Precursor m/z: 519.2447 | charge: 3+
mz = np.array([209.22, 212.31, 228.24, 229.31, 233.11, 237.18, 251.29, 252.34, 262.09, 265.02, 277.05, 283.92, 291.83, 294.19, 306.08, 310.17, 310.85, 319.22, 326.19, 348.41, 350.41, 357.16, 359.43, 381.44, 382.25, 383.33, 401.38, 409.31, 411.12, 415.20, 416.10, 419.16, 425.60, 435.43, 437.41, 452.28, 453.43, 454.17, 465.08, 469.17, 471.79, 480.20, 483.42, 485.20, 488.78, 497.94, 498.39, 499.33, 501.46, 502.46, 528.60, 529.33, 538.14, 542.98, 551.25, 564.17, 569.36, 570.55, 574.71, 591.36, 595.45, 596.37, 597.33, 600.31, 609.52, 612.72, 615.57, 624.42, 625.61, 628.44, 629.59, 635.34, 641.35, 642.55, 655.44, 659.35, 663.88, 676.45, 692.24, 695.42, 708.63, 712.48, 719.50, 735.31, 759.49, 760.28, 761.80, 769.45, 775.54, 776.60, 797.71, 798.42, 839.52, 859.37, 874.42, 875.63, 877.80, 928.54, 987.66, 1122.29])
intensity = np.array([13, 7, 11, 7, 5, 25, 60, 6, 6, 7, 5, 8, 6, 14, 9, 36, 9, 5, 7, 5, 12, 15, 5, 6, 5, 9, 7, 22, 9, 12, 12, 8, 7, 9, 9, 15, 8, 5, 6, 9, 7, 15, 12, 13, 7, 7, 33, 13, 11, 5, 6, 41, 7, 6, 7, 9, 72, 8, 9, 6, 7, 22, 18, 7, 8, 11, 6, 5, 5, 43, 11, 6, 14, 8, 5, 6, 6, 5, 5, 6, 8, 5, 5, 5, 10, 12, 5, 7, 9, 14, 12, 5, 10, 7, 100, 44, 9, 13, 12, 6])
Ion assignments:
326.19 → y3 +HVA
383.33 → y4 +G
498.39 → y5 +D
569.36 → y6 +A
928.54 → y9 +MDL
529.33 → b4
628.44 → b5 +V
759.49 → b6 +M
874.42 → b7 +D
987.66 → b8 +L
251.29 → a2
499.33 → y5 isotope
570.55 → y6 isotope
629.59 → b5 isotope
First choice: DYIHVMDLADGHVA
P(correct): 99%
Molecular formula: C68H102N18O22S; Mass error: -0.9 ppm; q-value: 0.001; Protein match: Bifunctional UDP-glucose 4-epimerase and UDP-xylose 4-epimerase 3 (UGE3, Q8LDN8)

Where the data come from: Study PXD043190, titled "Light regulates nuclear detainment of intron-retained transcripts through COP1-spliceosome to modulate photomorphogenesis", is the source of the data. The sample was prepared from Arabidopsis thaliana. The sample: genotype: DCS4 overexpression (Flag tag); treatment: immunoprecipitation bait DCS4 (Flag tag). Proteins were cut into peptides with trypsin. These are HCD spectra acquired on Orbitrap Fusion. Low-resolution MS/MS; allow 0.5 m/z on fragment masses.